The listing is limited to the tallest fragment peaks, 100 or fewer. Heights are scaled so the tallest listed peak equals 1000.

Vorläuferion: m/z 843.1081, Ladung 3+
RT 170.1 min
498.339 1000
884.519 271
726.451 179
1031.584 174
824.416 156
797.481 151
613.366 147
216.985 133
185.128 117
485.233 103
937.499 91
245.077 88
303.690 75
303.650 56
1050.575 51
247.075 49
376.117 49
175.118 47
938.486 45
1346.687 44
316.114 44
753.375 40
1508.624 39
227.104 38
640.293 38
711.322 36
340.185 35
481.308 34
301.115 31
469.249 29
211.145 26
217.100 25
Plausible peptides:
  ALANDPEILLMDEAFSALDPLIR: 99%
Chemical formula: C113H183N27O36S | From protein: Quaternary amine transport ATP-binding protein (IGS65_002935, A0AAX1K3U8) | Taxon: Streptococcus mutans | Neutral mass: 2526.302 Da | Residues whose order the peaks leave open: A1-L2, A3-D5, P6-E7, D12-A14, P20-I22
Explained peaks:
175.118  y1+
185.128  b2+
211.145  int. PL
227.104  int. PE
245.077  int. DE
247.075  int. MD
301.115  int. AND
316.114  int. DEA
340.185  int. PEI
376.117  int. MDE
481.308  y4-NH3+
485.233  b5+
498.339  y4+
613.366  y5+
711.322  b7+
726.451  y6+
797.481  y7+
824.416  b8+
884.519  y8+
937.499  b9+
1031.584  y9+
1050.575  b10+
1346.687  y12+

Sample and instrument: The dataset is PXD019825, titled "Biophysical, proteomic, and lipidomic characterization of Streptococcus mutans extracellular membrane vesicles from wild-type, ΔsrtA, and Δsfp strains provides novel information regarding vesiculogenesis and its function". The specimen is from Streptococcus mutans serotype C. Recorded for this sample: material: cytoplasmic membrane; medium: Terleckyj defined medium; genotype: wild type. Protease: trypsin. Instrument used: Q Exactive HF.